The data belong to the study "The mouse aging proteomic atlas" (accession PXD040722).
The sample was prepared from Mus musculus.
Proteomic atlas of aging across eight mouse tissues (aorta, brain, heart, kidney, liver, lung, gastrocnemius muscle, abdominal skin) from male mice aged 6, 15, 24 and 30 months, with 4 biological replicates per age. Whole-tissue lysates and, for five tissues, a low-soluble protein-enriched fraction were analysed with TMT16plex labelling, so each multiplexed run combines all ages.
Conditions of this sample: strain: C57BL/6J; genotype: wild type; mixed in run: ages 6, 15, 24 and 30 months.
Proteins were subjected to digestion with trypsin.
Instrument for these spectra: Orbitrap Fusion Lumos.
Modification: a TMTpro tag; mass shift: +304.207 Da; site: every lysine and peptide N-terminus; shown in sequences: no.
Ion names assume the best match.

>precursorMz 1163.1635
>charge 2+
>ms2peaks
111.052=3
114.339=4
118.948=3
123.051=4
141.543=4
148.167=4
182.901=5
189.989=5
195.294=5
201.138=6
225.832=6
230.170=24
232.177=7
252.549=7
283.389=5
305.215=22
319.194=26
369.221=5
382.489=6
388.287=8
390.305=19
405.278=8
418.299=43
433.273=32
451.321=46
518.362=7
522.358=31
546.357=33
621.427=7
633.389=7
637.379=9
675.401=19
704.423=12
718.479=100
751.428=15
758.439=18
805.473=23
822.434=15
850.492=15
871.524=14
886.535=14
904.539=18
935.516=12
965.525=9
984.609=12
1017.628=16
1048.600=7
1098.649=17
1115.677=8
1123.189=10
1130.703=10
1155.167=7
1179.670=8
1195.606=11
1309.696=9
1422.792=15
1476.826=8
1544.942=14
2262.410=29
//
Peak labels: y1 = 451.321, y2 = 522.358, y3 = 637.379, y4 = 751.428, y5 = 850.492, y6 = 965.525, y8 = 1195.606, b1 = 418.299, b2 = 546.357, b3 = 633.389, b4 = 704.423, b5 = 805.473, b6 = 904.539, b7 = 1017.628, b8 = 1130.703, b6-18 = 886.535, a1 = 390.305, a2 = 518.362, tag ion = 305.215
Assignment: IQSATVLLTEDVNDAK [99%]
Formula: C89[13C]14H175N21[15N]4O34; Theoretical neutral mass: 2324.3084 Da; Backbone bonds with an ion: 14 of 15; Order taken from the database: T9-E10